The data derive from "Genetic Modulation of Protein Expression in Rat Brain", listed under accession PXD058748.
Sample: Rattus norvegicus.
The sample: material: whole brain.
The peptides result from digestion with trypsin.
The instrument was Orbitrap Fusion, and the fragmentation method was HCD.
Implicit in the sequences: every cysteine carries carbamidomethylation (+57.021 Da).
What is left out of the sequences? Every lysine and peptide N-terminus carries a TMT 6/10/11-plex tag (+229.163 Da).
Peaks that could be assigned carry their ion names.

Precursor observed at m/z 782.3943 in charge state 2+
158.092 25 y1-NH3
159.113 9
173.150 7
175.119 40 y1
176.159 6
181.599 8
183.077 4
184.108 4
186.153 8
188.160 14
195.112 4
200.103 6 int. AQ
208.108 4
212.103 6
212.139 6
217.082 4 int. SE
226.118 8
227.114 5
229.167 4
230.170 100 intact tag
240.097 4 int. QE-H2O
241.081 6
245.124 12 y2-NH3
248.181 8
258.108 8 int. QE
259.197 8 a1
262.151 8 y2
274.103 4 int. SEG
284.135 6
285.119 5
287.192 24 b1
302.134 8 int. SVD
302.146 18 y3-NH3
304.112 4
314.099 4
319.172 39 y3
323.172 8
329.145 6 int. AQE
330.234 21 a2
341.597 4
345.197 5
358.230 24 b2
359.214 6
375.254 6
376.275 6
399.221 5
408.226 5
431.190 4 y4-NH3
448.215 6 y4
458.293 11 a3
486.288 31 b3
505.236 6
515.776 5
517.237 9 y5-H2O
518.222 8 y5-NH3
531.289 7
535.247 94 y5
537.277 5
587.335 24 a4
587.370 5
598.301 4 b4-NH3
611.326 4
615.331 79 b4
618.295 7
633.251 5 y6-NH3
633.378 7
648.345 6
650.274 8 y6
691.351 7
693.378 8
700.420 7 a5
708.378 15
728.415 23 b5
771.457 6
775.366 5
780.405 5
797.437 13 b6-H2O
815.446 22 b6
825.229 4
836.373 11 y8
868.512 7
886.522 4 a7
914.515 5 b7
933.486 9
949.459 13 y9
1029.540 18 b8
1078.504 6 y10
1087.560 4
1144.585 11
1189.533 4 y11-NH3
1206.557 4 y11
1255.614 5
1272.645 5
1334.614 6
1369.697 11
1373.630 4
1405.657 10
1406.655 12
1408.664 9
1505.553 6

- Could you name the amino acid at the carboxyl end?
  Arginine (R)

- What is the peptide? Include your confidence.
  GAQEISVDSEGSR (0.99)

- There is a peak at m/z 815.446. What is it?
  The annotation at m/z 815.446 is b6, which stands for the first 6 residues (GAQEIS), charge 1+.

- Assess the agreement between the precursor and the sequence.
  m/z (calc) = 782.3942; error = +0.1 ppm.

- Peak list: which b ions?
  b1, b2, b3, b4, b5, b6, b7 and b8.